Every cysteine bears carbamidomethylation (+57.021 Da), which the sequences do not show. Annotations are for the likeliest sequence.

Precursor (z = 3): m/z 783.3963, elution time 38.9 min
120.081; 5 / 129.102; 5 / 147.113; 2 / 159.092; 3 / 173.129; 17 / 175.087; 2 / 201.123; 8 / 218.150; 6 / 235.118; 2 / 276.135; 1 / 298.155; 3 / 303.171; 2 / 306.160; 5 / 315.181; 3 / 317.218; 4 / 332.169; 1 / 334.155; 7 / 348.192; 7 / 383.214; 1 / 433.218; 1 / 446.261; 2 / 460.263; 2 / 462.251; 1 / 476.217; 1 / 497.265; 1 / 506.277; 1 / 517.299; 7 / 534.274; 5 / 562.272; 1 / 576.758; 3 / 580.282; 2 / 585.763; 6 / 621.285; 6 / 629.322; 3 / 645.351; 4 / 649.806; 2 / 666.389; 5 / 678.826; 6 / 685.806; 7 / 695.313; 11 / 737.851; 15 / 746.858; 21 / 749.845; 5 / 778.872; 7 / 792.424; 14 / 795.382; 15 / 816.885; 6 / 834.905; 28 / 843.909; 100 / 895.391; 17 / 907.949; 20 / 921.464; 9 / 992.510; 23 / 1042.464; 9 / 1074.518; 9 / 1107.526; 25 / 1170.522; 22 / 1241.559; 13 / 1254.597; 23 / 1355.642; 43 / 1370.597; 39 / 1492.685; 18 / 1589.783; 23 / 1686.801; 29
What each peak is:
| m/z | ion |
|---|---|
| 120.081 | imm(F) |
| 129.102 | y1-H2O |
| 147.113 | y1 |
| 159.092 | imm(W) |
| 173.129 | a2 |
| 201.123 | b2 |
| 218.150 | y2 |
| 235.118 | int. PH |
| 276.135 | int. FQ |
| 306.160 | int. FW-CO |
| 315.181 | int. WK |
| 317.218 | y3 |
| 332.169 | int. PPH |
| 334.155 | int. FW |
| 348.192 | b3 |
| 433.218 | int. PPHT |
| 446.261 | y4 |
| 460.263 | int. KPPH |
| 462.251 | int. FWK |
| 497.265 | b8++ |
| 506.277 | a4 |
| 517.299 | y5 |
| 534.274 | b4 |
| 645.351 | y6 |
| 695.313 | int. PPHTFD |
| 737.851 | y13-H2O++ |
| 746.858 | y13++ |
| 778.872 | b13++ |
| 792.424 | y7 |
| 795.382 | y14++ |
| 834.905 | y15-H2O++ |
| 843.909 | y15++ |
| 907.949 | y16++ |
| 921.464 | y8 |
| 992.510 | y9 |
| 1074.518 | y18++ |
| 1107.526 | y10 |
| 1254.597 | y11 |
| 1355.642 | y12 |
| 1492.685 | y13 |
| 1589.783 | y14 |
| 1686.801 | y15 |
Best hit: SIFWKPPHTFDAEFQAEVAK, probability 99%
Modified residues: none
Share of listed intensity explained: 77%
Cleavages seen: 18 of 19
Neutral mass: 2347.167 Da
Residues whose order the peaks leave open: S1-I2

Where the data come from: The sample material stems from Polytomella sp. SAG 198.80. Recorded for this sample: strain: SAG 198.80; material: cells; medium: HBP medium with butyrate (1 gC/L); time: exponential growth phase. Proteins were proteolysed with trypsin. The instrument in this experiment was Q Exactive HF.